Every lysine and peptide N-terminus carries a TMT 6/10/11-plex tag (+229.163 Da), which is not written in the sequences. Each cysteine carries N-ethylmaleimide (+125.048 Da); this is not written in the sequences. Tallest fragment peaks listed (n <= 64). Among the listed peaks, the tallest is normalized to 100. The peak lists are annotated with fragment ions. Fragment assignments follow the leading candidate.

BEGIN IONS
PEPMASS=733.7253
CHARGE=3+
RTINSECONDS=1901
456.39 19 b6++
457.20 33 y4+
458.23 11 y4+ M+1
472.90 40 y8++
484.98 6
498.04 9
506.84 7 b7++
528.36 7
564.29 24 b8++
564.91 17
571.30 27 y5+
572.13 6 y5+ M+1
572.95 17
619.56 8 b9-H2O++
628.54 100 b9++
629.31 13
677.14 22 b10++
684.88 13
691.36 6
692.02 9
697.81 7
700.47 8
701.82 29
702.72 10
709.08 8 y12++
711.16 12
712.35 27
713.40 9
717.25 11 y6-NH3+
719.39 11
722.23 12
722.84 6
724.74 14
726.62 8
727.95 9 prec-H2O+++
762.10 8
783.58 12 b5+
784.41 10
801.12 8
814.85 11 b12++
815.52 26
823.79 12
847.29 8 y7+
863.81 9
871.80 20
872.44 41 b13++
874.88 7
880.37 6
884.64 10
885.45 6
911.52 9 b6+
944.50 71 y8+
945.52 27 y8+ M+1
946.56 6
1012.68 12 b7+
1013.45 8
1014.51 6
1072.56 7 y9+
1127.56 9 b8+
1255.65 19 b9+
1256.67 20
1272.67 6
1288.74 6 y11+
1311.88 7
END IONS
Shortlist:
- GHIFVQTDQPIYNPGQR (0.99)
PTMs: only the fixed ones | Mass error: +4.8 ppm | Share of listed intensity explained: 57% | Backbone bonds with an ion: 8 of 16 | Neutral mass: 2198.154 Da | Order not shown by the fragments: G1-V5, I11-Y12, P14-R17

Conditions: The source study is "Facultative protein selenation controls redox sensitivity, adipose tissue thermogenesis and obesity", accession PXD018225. Source species: Mus musculus. The proteins were cleaved with trypsin. Acquisition: CID on LTQ Orbitrap Velos. The fragment scans are low resolution (about ±0.5 m/z).